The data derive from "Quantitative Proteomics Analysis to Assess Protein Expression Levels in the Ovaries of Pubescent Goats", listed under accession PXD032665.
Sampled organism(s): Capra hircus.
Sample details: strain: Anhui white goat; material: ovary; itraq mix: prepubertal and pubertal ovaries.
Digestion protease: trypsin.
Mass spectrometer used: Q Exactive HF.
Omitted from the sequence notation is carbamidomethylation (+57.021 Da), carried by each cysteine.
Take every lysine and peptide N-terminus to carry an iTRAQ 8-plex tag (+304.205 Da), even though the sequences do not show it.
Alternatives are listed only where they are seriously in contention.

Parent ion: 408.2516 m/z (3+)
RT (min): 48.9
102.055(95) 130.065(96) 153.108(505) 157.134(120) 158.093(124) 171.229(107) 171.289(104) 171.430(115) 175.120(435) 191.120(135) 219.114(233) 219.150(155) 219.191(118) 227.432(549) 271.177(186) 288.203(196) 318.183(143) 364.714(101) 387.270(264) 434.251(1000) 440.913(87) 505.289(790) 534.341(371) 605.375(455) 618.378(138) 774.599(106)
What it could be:
* EALAFVIR (prob. 99%)
Modifications: only the fixed ones
Chemical formula: C50[13C]7H95N14[15N]O14
Calculated mass: 1221.7388 Da
Matched intensity: 68%
Bonds covered: 7 of 7
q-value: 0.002
Protein: Pescadillo homolog (PES1, A0A8C2SA03)
Position in protein: 377-384
Species: Capra hircus
Measured neutral mass: 1221.733 Da
Order taken from the database: none
Identified fragments: 175.120 y1, 288.203 y2, 387.270 y3, 534.341 y4, 605.375 y5, 434.251 b1, 505.289 b2, 618.378 b3, 158.093 y1-NH3, 271.177 y2-NH3, 191.120 int. AF-CO, 219.114 int. AF, 318.183 int. AFV, 102.055 imm(E)